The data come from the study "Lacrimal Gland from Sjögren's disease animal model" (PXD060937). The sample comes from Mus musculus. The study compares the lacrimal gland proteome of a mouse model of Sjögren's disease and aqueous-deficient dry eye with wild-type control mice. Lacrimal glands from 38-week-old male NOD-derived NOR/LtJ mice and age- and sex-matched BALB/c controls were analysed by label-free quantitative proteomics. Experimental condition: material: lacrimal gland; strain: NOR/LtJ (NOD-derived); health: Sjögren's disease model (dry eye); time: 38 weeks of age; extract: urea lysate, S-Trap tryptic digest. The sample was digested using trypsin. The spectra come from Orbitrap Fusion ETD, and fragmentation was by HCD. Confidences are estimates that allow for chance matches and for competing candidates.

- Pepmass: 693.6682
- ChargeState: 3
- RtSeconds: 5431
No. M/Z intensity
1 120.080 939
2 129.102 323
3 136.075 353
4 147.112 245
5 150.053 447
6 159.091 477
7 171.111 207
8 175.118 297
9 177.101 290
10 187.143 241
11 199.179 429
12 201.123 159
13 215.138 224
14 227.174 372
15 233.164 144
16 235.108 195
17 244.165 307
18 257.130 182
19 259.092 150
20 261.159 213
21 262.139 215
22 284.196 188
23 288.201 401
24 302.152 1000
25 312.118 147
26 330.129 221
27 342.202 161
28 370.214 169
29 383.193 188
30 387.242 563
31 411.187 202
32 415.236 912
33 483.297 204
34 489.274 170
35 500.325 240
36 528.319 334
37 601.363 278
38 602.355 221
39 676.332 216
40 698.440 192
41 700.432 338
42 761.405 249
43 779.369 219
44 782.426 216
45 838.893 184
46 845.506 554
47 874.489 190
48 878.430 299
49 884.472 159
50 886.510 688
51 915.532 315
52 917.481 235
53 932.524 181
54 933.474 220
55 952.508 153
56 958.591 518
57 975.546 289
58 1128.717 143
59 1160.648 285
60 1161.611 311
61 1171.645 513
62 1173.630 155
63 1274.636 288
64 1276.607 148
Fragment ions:
y1 +K: 147.11
y2 +D: 262.14
y5 +WLD: 676.33
y7 +KE: 933.47
y10 +DDI: 1276.61
y14(2+): 838.89
b3 +GFP: 302.15
b12: 1274.64
y1-H2O: 129.10
a2: 177.10
imm(F): 120.08
imm(W): 159.09
Possible identities:
1. GFPTDATLDDIKEWLDDK, probability 90%
PTMs: none
Molecular formula: C93H139N21O33
Precursor mass error: -0.8 ppm
Intensity explained: 24%
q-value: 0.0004
Source protein: Lupus La protein homolog (Ssb, P32067)
Position in protein: 117-134
Measured neutral mass: 2077.983 Da